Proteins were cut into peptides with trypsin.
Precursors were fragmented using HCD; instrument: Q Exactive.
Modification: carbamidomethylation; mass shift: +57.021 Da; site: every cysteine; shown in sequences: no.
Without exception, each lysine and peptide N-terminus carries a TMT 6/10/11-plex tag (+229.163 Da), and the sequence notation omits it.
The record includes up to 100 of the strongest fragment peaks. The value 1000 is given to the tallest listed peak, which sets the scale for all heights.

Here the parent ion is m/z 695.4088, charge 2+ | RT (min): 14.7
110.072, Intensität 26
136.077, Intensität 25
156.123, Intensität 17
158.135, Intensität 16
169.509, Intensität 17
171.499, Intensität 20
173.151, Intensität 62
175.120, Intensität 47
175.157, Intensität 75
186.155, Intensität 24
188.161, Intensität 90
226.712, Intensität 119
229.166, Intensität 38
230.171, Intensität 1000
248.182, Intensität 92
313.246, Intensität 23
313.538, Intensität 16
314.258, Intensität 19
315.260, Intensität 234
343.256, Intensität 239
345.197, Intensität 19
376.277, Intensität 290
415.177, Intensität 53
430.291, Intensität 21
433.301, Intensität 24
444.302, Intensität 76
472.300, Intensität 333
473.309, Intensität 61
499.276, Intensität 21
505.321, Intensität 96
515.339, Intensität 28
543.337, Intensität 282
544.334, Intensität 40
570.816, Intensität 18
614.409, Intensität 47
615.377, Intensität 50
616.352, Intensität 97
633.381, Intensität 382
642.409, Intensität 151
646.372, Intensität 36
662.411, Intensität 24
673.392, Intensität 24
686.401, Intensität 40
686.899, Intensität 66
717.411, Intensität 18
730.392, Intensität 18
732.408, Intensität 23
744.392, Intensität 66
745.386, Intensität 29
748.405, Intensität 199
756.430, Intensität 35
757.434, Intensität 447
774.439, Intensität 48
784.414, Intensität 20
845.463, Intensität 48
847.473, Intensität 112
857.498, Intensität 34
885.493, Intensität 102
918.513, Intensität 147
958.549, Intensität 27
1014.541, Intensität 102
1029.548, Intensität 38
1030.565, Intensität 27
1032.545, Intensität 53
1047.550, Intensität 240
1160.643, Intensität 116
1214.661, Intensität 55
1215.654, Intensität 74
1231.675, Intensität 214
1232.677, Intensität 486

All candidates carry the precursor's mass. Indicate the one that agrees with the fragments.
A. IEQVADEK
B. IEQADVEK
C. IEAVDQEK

Select C (IEAVDQEK). Matched fragment ions of the b and y series: 8 for A, 8 for B and 14 for C.

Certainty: confident
Labelled peaks:
230.171 whole tag
757.434 b5
633.381 y3
472.300 b2
376.277 y1
543.337 b3
1047.550 y7
343.256 b1
315.260 a1
748.405 y4
642.409 b4
918.513 y6
847.473 y5
885.493 b6
1014.541 b7
616.352 y3-NH3
505.321 y2
444.302 a2
686.899 prec-NH3 2+
473.309 b2 isotope
615.377 y3-H2O
614.409 a4
544.334 b3 isotope
686.401 prec-H2O 2+
1029.548 y7-H2O
857.498 a6
515.339 a3
1030.565 y7-H2O isotope
730.392 y4-H2O